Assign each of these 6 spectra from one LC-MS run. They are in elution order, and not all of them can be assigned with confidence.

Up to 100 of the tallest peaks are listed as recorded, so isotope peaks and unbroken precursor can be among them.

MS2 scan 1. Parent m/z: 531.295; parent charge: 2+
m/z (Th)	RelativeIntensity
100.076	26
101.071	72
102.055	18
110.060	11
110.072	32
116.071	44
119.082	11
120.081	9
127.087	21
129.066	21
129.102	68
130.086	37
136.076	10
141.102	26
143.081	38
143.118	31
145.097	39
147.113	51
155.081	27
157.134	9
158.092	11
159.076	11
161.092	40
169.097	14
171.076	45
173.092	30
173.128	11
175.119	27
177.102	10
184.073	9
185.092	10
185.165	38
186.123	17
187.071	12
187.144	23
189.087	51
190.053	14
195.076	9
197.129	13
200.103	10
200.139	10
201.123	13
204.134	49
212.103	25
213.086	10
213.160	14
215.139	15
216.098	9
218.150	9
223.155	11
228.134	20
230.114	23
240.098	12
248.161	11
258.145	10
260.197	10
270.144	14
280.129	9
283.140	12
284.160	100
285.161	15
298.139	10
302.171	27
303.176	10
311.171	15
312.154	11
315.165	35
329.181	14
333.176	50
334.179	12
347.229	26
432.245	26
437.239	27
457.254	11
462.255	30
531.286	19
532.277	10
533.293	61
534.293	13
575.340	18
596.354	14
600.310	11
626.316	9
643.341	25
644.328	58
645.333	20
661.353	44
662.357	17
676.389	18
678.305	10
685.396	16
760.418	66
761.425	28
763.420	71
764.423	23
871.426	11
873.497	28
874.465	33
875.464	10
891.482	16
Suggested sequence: STLVQTVE(+57.02)K
Estimated probability: 75%
Peak assignments: 101.071 imm(Q), 129.102 y1-H2O, 130.086 y1-NH3, 147.113 y1, 161.092 a2, 171.076 b2-H2O, 189.087 b2, 258.145 y4-H2O++, 284.160 b3-H2O, 285.161 b3-H2O isotope, 302.171 b3, 303.176 b3 isotope, 311.171 VQT-H2O internal, 315.165 y2-H2O, 329.181 VQT internal, 333.176 y2, 334.179 y2 isotope, 432.245 y3, 533.293 y4, 534.293 y4 isotope, 643.341 y5-H2O, 644.328 y5-NH3, 645.333 y5-NH3 isotope, 661.353 y5, 662.357 y5 isotope, 760.418 y6, 761.425 y6 isotope, 873.497 y7

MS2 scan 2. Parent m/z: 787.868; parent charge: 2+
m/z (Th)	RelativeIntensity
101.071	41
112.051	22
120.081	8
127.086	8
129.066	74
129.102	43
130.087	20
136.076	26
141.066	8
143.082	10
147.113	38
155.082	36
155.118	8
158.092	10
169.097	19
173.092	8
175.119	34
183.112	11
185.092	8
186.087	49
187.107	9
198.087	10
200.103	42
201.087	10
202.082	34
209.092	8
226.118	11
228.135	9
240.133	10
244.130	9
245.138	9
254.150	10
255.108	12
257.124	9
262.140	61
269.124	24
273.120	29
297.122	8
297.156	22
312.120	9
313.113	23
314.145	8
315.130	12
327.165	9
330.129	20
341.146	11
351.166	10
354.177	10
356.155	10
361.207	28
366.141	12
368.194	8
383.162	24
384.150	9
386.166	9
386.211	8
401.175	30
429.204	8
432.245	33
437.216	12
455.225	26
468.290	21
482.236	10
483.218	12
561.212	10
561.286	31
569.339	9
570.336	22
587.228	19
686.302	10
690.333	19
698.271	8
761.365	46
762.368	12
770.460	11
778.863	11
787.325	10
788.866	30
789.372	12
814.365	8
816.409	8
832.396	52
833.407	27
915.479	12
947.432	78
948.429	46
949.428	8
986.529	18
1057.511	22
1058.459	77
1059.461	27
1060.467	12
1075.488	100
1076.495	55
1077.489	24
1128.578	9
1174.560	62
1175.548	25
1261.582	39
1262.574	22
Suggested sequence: GAANSVQDAAQ(+0.98)EAVDK
Estimated probability: 99%
PTMs: deamidation on Q11 | Theoretical neutral mass: 1573.7220 Da | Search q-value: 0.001 | Protein's organism: Chlorella vulgaris | Residues the ladder does not order: G1-A2
Peak assignments: 101.071 a2, 129.066 b2, 129.102 y1-H2O, 130.087 y1-NH3, 143.082 AA internal, 147.113 y1, 158.092 AN-CO internal, 169.097 SV-H2O internal, 173.092 AQ(+0.98)-CO internal, 186.087 AN internal, 187.107 SV internal, 200.103 b3, 201.087 AQ(+0.98) internal, 202.082 NS internal, 228.135 VQ internal, 244.130 y2-H2O, 255.108 ANS-H2O internal, 257.124 AAN internal, 262.140 y2, 273.120 ANS internal, 297.122 b4-NH3, 312.120 AQ(+0.98)E-H2O internal, 314.145 b4, 315.130 QDA internal, 330.129 AQ(+0.98)E internal, 361.207 y3, 383.162 b5-H2O, 384.150 b5-NH3, 386.166 QDAA internal, 401.175 b5, 432.245 y4, 482.236 b6-H2O, 483.218 b6-NH3, 561.286 y5, 690.333 y6, 761.365 y7, 762.368 y7 isotope, 778.863 p-H2O++, 814.365 b9, 832.396 y8, 833.407 y8 isotope, 947.432 y9, 948.429 y9 isotope, 949.428 y9 2nd isotope, 1058.459 y10-NH3, 1059.461 y10-NH3 isotope, 1060.467 y10-NH3 2nd isotope, 1075.488 y10, 1076.495 y10 isotope, 1174.560 y11, 1261.582 y12, 1262.574 y12 isotope

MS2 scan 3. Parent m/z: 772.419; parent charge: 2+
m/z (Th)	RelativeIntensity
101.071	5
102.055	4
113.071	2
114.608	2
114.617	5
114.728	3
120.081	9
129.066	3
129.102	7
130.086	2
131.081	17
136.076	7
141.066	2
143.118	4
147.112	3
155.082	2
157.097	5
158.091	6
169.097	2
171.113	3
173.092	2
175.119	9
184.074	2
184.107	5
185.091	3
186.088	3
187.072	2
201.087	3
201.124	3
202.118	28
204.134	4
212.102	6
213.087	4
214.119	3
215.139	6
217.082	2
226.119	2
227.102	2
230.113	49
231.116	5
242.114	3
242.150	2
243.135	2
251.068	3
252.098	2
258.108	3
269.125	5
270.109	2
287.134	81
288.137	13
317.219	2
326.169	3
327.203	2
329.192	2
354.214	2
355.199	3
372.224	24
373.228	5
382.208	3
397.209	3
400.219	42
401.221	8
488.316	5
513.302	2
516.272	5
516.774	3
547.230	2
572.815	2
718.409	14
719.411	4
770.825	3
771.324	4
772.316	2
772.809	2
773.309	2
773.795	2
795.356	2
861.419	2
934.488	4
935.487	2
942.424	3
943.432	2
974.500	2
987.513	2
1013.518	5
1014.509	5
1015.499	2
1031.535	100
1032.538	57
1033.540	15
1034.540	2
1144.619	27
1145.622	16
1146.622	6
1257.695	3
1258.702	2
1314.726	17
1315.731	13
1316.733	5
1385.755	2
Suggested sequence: (+57.02)-TAGIIPTDTESLLR
Estimated probability: 85%
PTMs: carbamidomethylation on the N-terminus | Theoretical neutral mass: 1542.8253 Da | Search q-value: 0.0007 | Protein's organism: Chlorella vulgaris | Residues the ladder does not order: T7-D8, T9-E10, S11-L13
Peak assignments: 101.071 AG-CO internal, 102.055 imm(E), 129.066 AG internal, 131.081 a1, 143.118 GI-CO internal, 158.091 y1-NH3, 171.113 GI internal, 175.119 y1, 201.124 SL internal, 202.118 a2, 212.102 b2-H2O, 217.082 TD internal, 230.113 b2, 231.116 b2 isotope, 242.150 AGI internal, 269.125 b3-H2O, 287.134 b3, 288.137 b3 isotope, 372.224 a4, 373.228 a4 isotope, 382.208 b4-H2O, 400.219 b4, 401.221 b4 isotope, 488.316 y4, 513.302 b5, 516.272 y9++, 516.774 y9++ isotope, 572.815 y10++, 718.409 y6, 719.411 y6 isotope, 934.488 y8, 935.487 y8 isotope, 1013.518 y9-H2O, 1014.509 y9-NH3, 1031.535 y9, 1032.538 y9 isotope, 1033.540 y9 2nd isotope, 1034.540 y9 3rd isotope, 1144.619 y10, 1145.622 y10 isotope, 1146.622 y10 2nd isotope, 1257.695 y11, 1258.702 y11 isotope, 1314.726 y12, 1315.731 y12 isotope, 1316.733 y12 2nd isotope, 1385.755 y13

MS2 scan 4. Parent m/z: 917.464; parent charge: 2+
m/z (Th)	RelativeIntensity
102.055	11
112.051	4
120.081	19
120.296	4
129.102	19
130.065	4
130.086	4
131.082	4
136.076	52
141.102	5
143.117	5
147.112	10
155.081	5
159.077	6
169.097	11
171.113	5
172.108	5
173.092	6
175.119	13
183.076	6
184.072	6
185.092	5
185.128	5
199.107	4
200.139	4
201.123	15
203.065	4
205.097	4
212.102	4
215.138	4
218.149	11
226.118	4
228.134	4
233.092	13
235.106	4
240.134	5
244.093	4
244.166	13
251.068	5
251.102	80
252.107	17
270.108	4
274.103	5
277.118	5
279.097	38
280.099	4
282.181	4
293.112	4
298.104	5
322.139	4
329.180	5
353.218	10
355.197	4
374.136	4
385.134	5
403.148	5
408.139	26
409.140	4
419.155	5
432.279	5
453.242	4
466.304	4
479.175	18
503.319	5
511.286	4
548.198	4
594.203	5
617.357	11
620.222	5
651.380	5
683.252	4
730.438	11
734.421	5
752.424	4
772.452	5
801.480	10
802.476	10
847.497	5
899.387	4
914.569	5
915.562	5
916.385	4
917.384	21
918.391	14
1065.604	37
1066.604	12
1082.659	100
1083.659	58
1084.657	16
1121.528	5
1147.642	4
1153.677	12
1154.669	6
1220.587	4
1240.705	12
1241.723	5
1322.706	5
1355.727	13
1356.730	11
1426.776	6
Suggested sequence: N(+0.98)YEADSAPALALNATIAK
Estimated probability: 98%
PTMs: deamidation on N1 | Theoretical neutral mass: 1832.9156 Da | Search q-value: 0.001 | Protein's organism: Chlorella vulgaris | Residues the ladder does not order: N1-Y2, P8-A9, T15-I16
Peak assignments: 102.055 imm(E), 129.102 y1-H2O, 130.086 y1-NH3, 131.082 SA-CO internal, 136.076 imm(Y), 141.102 AP-CO internal, 147.112 y1, 155.081 AT-H2O internal, 159.077 SA internal, 169.097 AP internal, 173.092 AT internal, 185.128 AL internal, 200.139 y2-H2O, 201.123 y2-NH3, 203.065 DS internal, 215.138 TI internal, 218.149 y2, 228.134 LN internal, 240.134 APA internal, 251.102 a2, 252.107 a2 isotope, 274.103 ADS internal, 279.097 b2, 280.099 b2 isotope, 282.181 PAL internal, 293.112 YE internal, 353.218 APAL internal, 408.139 b3, 409.140 b3 isotope, 432.279 y4, 479.175 b4, 503.319 y5, 594.203 b5, 617.357 y6, 730.438 y7, 801.480 y8, 914.569 y9, 1082.659 y11, 1083.659 y11 isotope, 1084.657 y11 2nd isotope, 1153.677 y12, 1240.705 y13, 1355.727 y14, 1356.730 y14 isotope, 1426.776 y15

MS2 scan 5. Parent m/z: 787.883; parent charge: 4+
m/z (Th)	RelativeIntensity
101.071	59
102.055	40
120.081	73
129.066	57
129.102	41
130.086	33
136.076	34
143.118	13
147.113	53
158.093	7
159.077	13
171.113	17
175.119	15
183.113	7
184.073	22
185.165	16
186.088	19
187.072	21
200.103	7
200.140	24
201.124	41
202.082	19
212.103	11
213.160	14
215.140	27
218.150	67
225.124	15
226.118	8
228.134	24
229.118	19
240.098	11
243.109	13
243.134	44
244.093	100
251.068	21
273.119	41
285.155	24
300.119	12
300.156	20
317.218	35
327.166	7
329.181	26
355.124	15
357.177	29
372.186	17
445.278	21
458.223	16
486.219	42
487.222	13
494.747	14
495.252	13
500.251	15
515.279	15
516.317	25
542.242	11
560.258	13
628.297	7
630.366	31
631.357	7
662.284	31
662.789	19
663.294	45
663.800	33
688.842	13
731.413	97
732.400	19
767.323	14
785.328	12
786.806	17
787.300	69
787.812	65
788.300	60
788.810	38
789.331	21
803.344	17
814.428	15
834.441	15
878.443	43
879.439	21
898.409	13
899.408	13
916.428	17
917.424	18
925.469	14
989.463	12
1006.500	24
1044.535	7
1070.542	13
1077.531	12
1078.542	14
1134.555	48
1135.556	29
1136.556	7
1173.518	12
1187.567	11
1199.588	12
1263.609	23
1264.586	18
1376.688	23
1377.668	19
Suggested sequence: GADLESTELEGANLSNAVLEGAQM(+15.99)TNAQVAK via the M+1 peak
Estimated probability: 90%
PTMs: oxidation on M24 | Theoretical neutral mass: 3146.5038 Da | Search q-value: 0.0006 | Protein's organism: Chlorella vulgaris | Residues the ladder does not order: G1-A2, S6-E8, E10-A12, N13-V18
Peak assignments: 101.071 a2, 102.055 imm(E), 129.066 b2, 129.102 y1-H2O, 130.086 y1-NH3, 143.118 AV-CO internal, 147.113 y1, 158.093 AN-CO internal, 159.077 AD-CO internal, 171.113 AV internal, 184.073 SN-H2O internal, 185.165 VL-CO internal, 186.088 AN internal, 187.072 AD internal, 200.103 AQ internal, 200.140 y2-H2O, 201.124 y2-NH3, 202.082 SN internal, 213.160 VL internal, 215.140 LE-CO internal, 218.150 y2, 225.124 LE-H2O internal, 228.134 NL internal, 229.118 DL internal, 243.109 GAN internal, 243.134 LE internal, 244.093 b3, 273.119 SNA internal, 285.155 NAV internal, 300.156 ADL internal, 317.218 y3, 329.181 a4, 357.177 b4, 372.186 SNAV internal, 445.278 y4, 458.223 a5, 486.219 b5, 487.222 b5 isotope, 494.747 y9-H2O++, 495.252 y9-H2O++ isotope, 516.317 y5, 630.366 y6, 688.842 y13++, 731.413 y7, 785.328 b8-H2O, 803.344 b8, 878.443 y8, 879.439 y8 isotope, 898.409 b9-H2O, 899.408 b9-H2O isotope, 916.428 b9, 917.424 b9 isotope, 989.463 y9-NH3, 1006.500 y9, 1077.531 y10, 1078.542 y10 isotope, 1134.555 y11, 1135.556 y11 isotope, 1136.556 y11 2nd isotope, 1173.518 b12, 1263.609 y12, 1376.688 y13

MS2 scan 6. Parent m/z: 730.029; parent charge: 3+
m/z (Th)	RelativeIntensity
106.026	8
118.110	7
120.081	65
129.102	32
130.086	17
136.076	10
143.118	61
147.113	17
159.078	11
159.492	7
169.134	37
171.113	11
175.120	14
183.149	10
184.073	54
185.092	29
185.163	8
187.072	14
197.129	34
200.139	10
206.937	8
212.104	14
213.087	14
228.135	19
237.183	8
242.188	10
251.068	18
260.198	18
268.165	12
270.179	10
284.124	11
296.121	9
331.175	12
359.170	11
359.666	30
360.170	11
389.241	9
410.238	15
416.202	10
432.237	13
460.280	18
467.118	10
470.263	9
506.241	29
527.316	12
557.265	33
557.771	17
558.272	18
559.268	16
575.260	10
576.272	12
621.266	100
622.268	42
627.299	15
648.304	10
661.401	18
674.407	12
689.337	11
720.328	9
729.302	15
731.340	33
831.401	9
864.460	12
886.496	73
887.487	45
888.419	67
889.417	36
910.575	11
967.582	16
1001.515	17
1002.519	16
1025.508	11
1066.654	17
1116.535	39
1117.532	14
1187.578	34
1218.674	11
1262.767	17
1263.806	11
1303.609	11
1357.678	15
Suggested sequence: PGGFFDPLGLADDPDTLAELK
Estimated probability: 99%
PTMs: none | Theoretical neutral mass: 2187.0736 Da | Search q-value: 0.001 | Protein's organism: Chlorella vulgaris | Specificity: one end was not made by the enzyme | Residues the ladder does not order: P1-G3, P7-L8, P14-D15, T16-L17
Peak assignments: 120.081 imm(F), 129.102 y1-H2O, 130.086 y1-NH3, 147.113 y1, 212.104 b3, 242.188 y2-H2O, 260.198 y2, 268.165 PLG internal, 331.175 a4, 359.170 b4, 389.241 y3, 460.280 y4, 506.241 b5, 621.266 b6, 622.268 b6 isotope, 627.299 PDTLAE internal, 674.407 y6, 831.401 b8, 886.496 y8, 888.419 b9, 889.417 b9 isotope, 1001.515 b10, 1002.519 b10 isotope, 1116.535 y10, 1117.532 y10 isotope, 1187.578 b12, 1357.678 y13

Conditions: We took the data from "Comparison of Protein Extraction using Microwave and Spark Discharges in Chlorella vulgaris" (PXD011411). Sample organism: Chlorella vulgaris. The sample: material: whole cells; treatment: spark discharge; extract: pellet; time: directly processed. enzyme=trypsin. For these measurements the instrument was Q Exactive and fragmentation was done by HCD.